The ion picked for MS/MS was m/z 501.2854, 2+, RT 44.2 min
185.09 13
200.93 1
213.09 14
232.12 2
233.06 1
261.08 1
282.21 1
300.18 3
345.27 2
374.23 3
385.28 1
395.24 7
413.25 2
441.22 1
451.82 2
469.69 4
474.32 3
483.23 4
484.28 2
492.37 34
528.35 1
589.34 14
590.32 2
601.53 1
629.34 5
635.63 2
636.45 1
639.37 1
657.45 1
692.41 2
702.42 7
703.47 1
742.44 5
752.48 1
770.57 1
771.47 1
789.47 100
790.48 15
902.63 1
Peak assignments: 185.09 = a2, 213.09 = b2, 300.18 = b3, 345.27 = y3, 474.32 = y4, 492.37 = parent-H2O²⁺, 528.35 = b5, 589.34 = y5, 590.32 = y5 13C, 629.34 = a6, 702.42 = y6, 703.47 = y6 13C, 742.44 = a7, 789.47 = y7, 790.48 = y7 13C
Top hit: VISIDELGR (0.99)
Modified residues: none; Monoisotopic mass: 1000.5553 Da; Explained intensity: 83%; Bonds covered: 5 of 8; Residues the ladder does not order: V1-I2, L7-R9

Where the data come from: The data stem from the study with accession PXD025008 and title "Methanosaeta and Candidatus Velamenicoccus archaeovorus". The proteins underwent trypsin digestion. Setup: LTQ Orbitrap Velos, CID. The fragment scans are low resolution (about ±0.5 m/z).